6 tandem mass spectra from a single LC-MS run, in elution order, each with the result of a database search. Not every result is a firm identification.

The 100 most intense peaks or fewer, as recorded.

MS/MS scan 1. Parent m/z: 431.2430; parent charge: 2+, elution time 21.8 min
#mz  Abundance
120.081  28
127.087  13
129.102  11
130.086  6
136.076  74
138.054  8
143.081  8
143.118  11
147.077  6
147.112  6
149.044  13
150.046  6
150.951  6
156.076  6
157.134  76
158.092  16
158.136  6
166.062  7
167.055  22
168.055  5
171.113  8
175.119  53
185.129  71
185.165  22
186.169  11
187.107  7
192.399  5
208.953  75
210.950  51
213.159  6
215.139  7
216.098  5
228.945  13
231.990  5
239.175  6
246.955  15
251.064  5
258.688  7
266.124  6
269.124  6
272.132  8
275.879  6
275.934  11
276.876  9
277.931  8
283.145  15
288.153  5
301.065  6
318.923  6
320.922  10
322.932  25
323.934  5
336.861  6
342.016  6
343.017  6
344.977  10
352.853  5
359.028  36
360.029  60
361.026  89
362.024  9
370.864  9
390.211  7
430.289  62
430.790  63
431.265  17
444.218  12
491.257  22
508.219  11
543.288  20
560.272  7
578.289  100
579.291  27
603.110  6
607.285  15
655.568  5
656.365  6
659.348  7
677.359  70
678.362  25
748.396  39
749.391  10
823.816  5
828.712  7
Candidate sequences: {"LAVSTTNR": "95%"}
Monoisotopic mass: 860.4716 Da
Cleavages seen: 6 of 7
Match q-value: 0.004
Taxon: Salpingoeca rosetta
Residues whose order the peaks leave open: T6-N7
Peaks accounted for:
* 157.13 = a2
* 158.09 = y1-NH3
* 158.14 = a2 isotope
* 175.12 = y1
* 185.13 = b2
* 288.15 = int VST
* 390.21 = y3
* 491.26 = y4
* 578.29 = y5
* 579.29 = y5 isotope
* 659.35 = y6-H2O
* 677.36 = y6
* 678.36 = y6 isotope
* 748.40 = y7

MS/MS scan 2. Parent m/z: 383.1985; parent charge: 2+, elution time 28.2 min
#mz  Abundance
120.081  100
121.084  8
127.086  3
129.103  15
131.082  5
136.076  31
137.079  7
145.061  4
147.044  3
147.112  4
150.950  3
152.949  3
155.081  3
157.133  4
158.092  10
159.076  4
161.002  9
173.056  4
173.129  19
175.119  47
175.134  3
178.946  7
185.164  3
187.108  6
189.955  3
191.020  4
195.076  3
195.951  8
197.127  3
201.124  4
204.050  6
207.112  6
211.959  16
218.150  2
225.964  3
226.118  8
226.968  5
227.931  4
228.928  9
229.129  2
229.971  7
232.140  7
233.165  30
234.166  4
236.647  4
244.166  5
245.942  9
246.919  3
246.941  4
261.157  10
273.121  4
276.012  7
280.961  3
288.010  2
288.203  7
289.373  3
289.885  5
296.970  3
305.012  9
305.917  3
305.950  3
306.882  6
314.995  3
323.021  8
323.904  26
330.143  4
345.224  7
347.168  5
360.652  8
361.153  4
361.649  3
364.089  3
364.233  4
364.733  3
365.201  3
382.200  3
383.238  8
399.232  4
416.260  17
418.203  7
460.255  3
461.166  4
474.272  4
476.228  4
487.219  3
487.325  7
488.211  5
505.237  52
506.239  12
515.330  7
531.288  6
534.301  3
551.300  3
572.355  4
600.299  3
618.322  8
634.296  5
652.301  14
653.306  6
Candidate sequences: {"LFSAGDR": "85%"}
Monoisotopic mass: 764.3817 Da
Cleavages seen: 5 of 6
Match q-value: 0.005
Taxon: Salpingoeca rosetta
Residues whose order the peaks leave open: G5-D6
Peaks accounted for:
* 120.08 = Imm-F
* 121.08 = Imm-F isotope
* 158.09 = y1-NH3
* 175.12 = y1
* 233.17 = a2
* 234.17 = a2 isotope
* 261.16 = b2
* 273.12 = y2-NH3
* 330.14 = y3-NH3
* 347.17 = y3
* 418.20 = y4
* 487.22 = y5-H2O
* 488.21 = y5-NH3
* 505.24 = y5
* 506.24 = y5 isotope
* 634.30 = y6-H2O
* 652.30 = y6
* 653.31 = y6 isotope

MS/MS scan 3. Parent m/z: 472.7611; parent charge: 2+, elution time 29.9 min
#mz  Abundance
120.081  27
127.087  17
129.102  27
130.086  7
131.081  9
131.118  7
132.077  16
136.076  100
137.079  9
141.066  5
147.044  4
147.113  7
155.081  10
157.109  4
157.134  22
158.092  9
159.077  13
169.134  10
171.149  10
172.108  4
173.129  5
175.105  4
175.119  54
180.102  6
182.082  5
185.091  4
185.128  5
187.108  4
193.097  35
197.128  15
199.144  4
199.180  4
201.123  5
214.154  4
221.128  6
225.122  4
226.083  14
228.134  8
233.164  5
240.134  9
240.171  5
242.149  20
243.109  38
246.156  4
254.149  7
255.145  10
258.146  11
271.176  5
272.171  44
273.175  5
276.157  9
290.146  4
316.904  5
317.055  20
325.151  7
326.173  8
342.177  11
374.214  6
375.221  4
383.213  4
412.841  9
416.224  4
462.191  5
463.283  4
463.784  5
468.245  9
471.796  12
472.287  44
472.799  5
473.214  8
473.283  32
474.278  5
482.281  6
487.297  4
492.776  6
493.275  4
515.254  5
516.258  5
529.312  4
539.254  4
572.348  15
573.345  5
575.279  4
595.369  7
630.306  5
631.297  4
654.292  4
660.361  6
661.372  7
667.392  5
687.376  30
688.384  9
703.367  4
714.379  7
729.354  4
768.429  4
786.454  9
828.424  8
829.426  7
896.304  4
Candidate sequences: {"GTVDVVQAR": "80%"}
Peaks accounted for:
* 131.08 = a2
* 141.07 = b2-H2O
* 157.11 = y1-H2O
* 158.09 = y1-NH3
* 159.08 = b2
* 175.12 = y1
* 240.13 = b3-H2O
* 246.16 = y2
* 258.15 = b3
* 374.21 = y3
* 572.35 = y5
* 687.38 = y6
* 688.38 = y6 isotope
* 768.43 = y7-H2O
* 786.45 = y7

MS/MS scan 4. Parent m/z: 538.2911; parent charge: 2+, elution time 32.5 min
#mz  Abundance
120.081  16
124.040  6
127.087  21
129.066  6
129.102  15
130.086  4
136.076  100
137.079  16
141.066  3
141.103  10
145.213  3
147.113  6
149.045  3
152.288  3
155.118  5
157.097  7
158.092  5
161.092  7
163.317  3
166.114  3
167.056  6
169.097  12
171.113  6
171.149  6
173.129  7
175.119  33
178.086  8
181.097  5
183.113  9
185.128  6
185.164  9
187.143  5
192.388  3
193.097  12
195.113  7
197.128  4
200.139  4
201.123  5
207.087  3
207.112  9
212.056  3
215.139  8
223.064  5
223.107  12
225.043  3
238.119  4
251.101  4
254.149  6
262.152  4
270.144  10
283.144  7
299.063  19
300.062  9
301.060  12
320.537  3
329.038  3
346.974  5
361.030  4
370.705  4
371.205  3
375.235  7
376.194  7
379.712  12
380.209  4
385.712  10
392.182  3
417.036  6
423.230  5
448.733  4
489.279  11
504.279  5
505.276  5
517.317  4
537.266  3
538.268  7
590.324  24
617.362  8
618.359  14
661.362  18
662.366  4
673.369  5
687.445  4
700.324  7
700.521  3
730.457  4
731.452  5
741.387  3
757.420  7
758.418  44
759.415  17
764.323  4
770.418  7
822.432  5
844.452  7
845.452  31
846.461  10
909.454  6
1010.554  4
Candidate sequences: not identified

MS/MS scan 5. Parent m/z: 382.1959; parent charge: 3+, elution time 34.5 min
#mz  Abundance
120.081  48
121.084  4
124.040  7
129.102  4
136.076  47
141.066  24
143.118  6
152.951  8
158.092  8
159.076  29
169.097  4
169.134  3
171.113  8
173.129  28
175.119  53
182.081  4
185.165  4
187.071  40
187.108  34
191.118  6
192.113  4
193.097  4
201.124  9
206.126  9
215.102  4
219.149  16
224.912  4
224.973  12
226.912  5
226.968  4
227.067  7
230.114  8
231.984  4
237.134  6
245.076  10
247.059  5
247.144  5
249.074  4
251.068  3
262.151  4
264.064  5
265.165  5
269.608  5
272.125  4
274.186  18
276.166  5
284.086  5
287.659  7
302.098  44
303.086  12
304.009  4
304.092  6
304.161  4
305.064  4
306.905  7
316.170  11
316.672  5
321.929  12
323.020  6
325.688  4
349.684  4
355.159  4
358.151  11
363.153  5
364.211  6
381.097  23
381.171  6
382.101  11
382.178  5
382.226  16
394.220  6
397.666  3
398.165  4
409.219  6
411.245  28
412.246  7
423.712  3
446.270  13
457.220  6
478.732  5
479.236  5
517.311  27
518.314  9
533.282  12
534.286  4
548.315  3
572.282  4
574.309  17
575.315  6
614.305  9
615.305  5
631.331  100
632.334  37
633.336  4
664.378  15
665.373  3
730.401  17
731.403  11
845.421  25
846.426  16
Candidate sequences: no confident match

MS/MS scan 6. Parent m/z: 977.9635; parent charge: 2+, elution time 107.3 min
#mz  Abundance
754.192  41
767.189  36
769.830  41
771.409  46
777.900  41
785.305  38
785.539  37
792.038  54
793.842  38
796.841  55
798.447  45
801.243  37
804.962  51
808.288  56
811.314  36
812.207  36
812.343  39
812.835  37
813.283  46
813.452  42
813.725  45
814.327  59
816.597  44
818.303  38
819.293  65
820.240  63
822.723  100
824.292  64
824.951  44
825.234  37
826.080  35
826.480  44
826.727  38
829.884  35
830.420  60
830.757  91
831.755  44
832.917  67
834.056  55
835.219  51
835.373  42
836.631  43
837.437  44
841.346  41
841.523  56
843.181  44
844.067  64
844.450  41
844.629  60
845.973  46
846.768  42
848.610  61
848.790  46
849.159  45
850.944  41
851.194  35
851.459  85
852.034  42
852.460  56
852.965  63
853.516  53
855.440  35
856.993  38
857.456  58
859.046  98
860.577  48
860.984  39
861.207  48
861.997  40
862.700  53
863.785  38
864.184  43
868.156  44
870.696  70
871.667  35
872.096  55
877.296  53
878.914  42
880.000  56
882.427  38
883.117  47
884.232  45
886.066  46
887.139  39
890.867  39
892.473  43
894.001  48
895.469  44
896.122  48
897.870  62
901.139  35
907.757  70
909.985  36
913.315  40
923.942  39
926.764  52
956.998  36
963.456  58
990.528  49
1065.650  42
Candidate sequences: none found

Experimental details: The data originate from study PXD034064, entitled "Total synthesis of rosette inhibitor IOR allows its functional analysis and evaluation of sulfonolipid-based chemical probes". Digested with trypsin.